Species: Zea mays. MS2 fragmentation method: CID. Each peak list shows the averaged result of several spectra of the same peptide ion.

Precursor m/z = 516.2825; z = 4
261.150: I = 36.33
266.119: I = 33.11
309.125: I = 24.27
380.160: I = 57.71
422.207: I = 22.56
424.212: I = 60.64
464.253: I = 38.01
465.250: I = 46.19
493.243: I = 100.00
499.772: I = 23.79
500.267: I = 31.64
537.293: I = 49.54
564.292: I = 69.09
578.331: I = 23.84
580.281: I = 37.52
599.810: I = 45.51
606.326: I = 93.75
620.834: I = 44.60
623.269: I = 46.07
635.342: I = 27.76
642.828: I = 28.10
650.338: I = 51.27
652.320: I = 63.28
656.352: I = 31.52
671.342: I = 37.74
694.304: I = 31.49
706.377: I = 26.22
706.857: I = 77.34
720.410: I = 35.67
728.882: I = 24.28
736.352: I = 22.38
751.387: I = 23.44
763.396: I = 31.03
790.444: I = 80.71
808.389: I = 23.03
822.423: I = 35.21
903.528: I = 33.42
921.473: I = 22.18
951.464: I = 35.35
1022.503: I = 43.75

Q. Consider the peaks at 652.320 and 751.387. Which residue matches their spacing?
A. The gap amounts to 99.067; the matching residue is valine (V) at residue mass 99.068.

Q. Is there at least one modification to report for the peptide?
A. No, none.

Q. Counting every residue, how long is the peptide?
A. 19 residues long.

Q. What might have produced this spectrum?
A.
* IAGHNILLAHAEAVDLYNK | 0.98

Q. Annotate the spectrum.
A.
261.15: y2
266.12: int AGH
309.13: int GHN
380.16: int AGHN
422.21: int GHNI
424.21: y3
465.25: a5
493.24: b5
537.29: y4
578.33: a6
580.28: y10^2
606.33: b6
620.83: b12^2
650.34: y18^3
652.32: y5
656.35: b13^2
728.88: y13^2
751.39: y6
763.40: b15^2
822.42: y7
903.53: b9
951.46: y8
1022.50: y9

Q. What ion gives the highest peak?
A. That peak, m/z 493.243, is b5: the first 5 residues (IAGHN), charge 1+.

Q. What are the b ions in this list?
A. b5, b6, b9, b12, b13 and b15.

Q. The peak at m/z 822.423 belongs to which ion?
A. Identity of m/z 822.423: y7 - the last 7 residues (AVDLYNK), charge 1+.